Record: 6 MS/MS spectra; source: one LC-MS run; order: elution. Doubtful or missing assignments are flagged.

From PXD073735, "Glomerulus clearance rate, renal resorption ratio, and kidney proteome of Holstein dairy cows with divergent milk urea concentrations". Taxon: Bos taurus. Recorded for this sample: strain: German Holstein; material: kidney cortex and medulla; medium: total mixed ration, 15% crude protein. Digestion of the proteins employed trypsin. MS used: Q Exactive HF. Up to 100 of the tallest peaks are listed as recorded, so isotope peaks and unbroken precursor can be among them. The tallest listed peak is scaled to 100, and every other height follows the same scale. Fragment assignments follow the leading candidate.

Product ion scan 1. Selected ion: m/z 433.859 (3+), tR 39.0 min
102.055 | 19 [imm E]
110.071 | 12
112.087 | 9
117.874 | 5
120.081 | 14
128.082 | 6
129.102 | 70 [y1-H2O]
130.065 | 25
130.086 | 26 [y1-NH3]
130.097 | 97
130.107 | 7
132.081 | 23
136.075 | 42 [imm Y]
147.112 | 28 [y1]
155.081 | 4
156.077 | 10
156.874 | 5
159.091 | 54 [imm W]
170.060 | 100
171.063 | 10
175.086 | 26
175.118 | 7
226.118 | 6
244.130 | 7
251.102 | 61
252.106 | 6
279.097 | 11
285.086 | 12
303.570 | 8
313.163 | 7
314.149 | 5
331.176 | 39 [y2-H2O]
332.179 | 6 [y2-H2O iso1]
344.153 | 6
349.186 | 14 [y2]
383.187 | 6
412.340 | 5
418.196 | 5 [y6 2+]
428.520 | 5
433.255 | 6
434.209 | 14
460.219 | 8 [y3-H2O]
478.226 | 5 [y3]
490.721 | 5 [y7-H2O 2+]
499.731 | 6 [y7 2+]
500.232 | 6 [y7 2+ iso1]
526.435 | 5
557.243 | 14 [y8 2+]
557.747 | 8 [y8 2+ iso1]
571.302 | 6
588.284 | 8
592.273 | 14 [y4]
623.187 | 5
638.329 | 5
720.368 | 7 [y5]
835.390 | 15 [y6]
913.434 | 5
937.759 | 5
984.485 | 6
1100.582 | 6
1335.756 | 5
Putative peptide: WDYDKNEW(ox)K
Probability correct: 0.90
Other possibilities: nothing close

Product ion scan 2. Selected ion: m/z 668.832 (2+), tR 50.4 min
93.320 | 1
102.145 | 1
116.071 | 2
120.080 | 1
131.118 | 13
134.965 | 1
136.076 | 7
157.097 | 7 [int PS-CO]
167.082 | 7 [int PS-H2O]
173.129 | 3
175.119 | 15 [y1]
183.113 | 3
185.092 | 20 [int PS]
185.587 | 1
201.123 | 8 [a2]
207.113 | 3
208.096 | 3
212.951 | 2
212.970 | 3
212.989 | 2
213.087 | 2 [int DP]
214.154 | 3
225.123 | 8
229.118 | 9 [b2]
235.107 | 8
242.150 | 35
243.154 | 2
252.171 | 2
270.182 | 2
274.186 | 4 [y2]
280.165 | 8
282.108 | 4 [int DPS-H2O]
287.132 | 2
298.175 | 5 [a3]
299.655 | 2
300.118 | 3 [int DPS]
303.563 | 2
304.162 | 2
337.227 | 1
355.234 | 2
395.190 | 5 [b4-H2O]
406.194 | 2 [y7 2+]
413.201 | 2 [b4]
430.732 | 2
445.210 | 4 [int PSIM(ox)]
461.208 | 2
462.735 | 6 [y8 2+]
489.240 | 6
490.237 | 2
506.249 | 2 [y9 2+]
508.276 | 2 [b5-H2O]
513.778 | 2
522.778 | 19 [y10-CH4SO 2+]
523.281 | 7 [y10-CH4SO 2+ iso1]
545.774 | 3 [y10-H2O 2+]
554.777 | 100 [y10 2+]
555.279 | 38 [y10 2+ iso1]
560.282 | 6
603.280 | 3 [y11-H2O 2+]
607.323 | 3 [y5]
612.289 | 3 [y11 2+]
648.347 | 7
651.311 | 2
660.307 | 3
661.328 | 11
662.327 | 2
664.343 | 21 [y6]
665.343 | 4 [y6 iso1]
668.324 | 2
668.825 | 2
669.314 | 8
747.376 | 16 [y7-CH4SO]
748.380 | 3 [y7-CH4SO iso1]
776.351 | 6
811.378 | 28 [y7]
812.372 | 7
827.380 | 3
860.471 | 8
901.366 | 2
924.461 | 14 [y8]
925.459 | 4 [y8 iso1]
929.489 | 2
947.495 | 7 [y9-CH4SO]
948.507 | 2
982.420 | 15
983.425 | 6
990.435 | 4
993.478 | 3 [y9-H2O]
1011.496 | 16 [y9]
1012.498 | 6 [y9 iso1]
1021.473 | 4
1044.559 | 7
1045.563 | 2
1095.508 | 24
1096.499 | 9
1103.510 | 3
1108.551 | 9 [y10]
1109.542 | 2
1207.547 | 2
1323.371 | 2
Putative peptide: IDPSIM(ox)GGM(diox)IVR
Probability correct: 0.85
Other possibilities: nothing close

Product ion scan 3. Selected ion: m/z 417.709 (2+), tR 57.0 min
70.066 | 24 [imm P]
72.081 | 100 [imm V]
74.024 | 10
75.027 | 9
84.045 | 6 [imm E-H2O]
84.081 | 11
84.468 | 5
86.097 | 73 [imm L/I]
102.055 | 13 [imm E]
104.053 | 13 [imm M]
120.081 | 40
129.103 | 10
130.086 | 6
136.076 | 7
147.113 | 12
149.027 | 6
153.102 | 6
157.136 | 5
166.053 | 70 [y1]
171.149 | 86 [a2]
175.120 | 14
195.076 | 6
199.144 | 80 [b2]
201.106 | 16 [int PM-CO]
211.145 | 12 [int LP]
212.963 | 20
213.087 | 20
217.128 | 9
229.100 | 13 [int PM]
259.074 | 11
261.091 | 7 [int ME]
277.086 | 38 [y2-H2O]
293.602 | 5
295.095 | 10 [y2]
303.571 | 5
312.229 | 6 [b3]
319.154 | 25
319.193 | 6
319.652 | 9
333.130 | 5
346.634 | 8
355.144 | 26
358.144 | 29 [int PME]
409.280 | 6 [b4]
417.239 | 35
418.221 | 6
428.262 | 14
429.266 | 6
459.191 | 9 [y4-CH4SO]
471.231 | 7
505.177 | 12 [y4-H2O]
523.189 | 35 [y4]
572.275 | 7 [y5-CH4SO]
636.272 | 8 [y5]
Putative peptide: VVLPMEM(ox)
Probability correct: 0.98
Other possibilities: nothing close

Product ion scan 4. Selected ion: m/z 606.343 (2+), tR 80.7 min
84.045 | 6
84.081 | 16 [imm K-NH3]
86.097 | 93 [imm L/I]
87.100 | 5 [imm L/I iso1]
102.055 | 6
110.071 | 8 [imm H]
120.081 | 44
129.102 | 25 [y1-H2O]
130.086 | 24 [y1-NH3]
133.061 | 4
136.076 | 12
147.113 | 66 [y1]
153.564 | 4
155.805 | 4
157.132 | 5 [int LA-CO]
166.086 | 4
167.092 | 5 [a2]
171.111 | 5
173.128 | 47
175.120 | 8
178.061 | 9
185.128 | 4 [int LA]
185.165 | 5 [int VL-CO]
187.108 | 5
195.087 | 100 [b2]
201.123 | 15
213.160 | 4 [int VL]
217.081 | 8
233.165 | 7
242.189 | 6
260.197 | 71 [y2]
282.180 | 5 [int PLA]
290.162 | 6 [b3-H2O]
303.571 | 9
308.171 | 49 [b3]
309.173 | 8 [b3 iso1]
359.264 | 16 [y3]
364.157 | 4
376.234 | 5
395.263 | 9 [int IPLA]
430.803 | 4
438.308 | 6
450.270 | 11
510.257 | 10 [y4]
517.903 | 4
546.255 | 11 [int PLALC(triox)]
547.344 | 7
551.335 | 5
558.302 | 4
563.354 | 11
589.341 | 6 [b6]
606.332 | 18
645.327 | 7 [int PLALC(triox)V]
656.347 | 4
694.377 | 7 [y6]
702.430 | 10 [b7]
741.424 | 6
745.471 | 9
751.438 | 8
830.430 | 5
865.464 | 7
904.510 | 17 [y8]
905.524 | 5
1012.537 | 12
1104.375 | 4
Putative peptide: GHIPLALC(triox)VLK
Probability correct: 0.90
Other possibilities: nothing close

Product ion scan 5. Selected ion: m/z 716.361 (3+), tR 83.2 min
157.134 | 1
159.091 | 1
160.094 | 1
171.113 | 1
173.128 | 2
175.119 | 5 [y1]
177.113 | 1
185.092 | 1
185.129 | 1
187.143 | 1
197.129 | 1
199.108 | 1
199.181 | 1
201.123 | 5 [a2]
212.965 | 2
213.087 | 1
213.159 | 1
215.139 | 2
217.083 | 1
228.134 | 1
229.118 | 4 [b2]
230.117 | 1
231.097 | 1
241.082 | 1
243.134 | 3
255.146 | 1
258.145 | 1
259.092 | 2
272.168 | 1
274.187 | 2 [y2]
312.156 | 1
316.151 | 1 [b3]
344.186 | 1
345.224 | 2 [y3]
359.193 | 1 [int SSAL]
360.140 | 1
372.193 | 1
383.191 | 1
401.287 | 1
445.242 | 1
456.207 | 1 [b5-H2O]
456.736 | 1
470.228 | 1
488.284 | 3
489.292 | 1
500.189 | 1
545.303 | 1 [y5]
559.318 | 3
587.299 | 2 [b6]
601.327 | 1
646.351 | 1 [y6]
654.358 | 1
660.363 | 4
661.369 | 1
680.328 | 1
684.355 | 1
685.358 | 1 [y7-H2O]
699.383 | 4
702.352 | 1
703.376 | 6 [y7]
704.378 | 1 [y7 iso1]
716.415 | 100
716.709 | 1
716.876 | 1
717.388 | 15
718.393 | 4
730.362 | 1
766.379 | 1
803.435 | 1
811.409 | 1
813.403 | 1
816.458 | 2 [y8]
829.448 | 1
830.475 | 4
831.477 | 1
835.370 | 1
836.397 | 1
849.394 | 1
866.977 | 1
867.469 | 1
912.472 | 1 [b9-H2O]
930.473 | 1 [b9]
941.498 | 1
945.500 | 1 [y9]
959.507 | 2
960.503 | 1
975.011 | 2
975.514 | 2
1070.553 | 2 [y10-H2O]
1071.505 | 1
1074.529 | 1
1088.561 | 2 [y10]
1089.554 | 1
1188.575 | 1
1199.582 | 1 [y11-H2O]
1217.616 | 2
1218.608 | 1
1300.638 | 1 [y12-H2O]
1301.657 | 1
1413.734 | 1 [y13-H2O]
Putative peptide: VESSALELTEE(me)ELGTAEAVR
Probability correct: 0.40
Other possibilities: VESSALELTEEE(me)LGTAEAVR (0.30); VESSALELTEEELGTAE(me)AVR (0.10)
The doubt is over which residue is modified.

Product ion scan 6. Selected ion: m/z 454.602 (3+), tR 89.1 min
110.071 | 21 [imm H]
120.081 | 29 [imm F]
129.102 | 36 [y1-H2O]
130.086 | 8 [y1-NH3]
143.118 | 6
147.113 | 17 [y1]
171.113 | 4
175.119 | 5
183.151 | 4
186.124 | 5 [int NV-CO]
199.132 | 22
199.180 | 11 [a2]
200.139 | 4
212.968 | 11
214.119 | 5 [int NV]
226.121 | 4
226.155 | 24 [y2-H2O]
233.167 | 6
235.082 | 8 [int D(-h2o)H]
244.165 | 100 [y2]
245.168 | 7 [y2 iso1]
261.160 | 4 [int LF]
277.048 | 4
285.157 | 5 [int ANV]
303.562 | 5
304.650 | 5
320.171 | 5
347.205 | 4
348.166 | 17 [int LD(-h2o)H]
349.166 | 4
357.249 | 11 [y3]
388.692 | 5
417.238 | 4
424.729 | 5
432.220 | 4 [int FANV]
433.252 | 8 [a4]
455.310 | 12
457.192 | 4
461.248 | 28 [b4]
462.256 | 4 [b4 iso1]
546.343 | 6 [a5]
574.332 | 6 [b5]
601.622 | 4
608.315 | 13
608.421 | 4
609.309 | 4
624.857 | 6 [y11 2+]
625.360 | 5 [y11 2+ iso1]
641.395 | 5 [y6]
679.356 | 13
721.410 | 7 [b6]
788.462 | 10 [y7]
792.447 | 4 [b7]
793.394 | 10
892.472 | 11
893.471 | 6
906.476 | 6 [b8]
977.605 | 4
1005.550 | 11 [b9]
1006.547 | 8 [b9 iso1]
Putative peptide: LLD(-h2o)HLFANVIPK
Probability correct: 0.85
Other possibilities: nothing close